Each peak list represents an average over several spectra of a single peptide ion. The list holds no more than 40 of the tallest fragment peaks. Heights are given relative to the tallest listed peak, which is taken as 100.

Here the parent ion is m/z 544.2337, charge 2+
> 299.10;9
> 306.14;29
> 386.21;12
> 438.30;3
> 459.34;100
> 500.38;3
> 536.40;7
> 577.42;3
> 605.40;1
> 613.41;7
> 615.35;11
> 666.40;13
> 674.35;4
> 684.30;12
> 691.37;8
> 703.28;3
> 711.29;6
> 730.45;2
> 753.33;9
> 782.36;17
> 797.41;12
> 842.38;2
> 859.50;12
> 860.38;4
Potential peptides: {"GLQSSS[Phospho]AAMR": "leaning", "GLQSS[Phospho]SAAMR": "doubtful"}
Identified fragments (top candidate): y(2) (306.14), y(5) (615.35), y(8)²⁺ (459.34), b(3) (299.10), b(4) (386.21), b(7) (711.29), b(8) (782.36), y(7)-H3PO4 (691.37), b(7)-H3PO4 (613.41), b(8)-H3PO4 or y(6)-H2O (684.30)

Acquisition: In terms of species, the sample is from Plasmodium falciparum. Method used for fragmentation: CID. Fragments were measured at unit resolution, so match them within 0.5 m/z.